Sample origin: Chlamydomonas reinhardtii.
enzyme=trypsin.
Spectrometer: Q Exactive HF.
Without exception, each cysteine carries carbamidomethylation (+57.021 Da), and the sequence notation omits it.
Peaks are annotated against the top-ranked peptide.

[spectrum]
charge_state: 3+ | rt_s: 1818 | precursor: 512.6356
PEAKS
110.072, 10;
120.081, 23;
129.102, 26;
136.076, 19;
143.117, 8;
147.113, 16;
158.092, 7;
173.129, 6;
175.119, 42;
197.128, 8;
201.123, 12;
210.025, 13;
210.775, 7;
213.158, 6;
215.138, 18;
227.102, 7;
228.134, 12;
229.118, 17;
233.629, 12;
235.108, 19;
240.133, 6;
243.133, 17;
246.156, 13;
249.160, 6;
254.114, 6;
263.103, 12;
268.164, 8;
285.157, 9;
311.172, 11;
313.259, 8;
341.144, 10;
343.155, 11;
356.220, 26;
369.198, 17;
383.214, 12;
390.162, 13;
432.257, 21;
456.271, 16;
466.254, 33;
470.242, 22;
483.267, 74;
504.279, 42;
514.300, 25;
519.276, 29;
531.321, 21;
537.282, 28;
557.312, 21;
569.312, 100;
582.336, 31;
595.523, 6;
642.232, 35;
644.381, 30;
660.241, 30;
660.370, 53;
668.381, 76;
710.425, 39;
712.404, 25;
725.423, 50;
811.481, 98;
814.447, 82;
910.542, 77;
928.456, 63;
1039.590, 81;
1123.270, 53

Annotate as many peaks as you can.
- 143.117: a2+
- 158.092: y1-NH3+
- 175.119: y1+
- 285.157: internal GLN
- 311.172: internal VPN
- 483.267: y4+
- 582.336: y5+
- 710.425: y6+
- 725.423: b7+
- 811.481: y7+
- 910.542: y8+
- 1039.590: y9+

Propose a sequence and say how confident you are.
LGLNVEVTKVPNPR, confident, 99%

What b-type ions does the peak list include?
b7.

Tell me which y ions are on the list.
y1, y4, y5, y6, y7, y8 and y9.

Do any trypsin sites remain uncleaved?
1, on the C-terminal side of K9.

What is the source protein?
UDP-sulfoquinovose synthase (SQD1, Q763T6), residues 395 to 408.